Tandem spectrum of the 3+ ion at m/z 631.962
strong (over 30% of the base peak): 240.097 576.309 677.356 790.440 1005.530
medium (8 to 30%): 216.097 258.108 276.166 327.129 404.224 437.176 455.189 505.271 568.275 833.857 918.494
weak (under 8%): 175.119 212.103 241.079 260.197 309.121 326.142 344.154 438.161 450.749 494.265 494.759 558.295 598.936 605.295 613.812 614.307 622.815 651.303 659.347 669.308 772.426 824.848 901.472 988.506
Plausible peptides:
1. VKEAEEEDEKC[+57.0215]ASELK (low)
Observed mass: 1892.864 Da
Ion assignments: 260.197 y2, 598.936 y15^3+, 669.308 y11^2+, 824.848 y14-H2O^2+, 833.857 y14^2+

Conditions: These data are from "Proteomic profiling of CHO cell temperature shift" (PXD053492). The sample was prepared from Cricetulus griseus. The proteins underwent trypsin digestion. Which instrument and fragmentation? Orbitrap Eclipse and HCD.